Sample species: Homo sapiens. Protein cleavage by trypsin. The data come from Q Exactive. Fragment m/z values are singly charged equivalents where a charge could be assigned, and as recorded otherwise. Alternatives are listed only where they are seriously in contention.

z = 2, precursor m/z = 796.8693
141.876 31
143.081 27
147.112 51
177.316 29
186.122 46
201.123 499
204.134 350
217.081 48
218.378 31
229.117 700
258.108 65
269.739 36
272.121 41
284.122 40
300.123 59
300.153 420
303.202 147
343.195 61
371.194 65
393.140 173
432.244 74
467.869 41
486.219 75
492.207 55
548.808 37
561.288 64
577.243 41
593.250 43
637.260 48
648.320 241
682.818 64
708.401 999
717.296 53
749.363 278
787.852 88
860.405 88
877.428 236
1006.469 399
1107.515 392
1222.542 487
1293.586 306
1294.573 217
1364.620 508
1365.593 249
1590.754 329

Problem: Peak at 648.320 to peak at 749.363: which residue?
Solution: The residue mass of threonine (T) is 101.048, which matches the gap of 101.043.

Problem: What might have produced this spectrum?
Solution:
1. VEAADTEQTSEEVGK [0.99]

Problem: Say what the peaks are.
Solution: y1 +K 147.11; y2 +G 204.13; y3 +V 303.20; y4 +E 432.24; y5 +E 561.29; y6 +S 648.32; y7 +T 749.36; y8 +Q 877.43; y9 +E 1006.47; y10 +T 1107.52; y11 +D 1222.54; y12 +A 1293.59; y13 +A 1364.62; y13 2+ 682.82; b2 +VE 229.12; b3 +A 300.15; b4 +A 371.19; b5 +D 486.22; y2-H2O 186.12; y8-NH3 860.41; a2 201.12; a4 343.20; parent-H2O 2+ 787.85; internal AA 143.08; internal DT 217.08; internal EQ 258.11

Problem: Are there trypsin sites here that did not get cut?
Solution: None.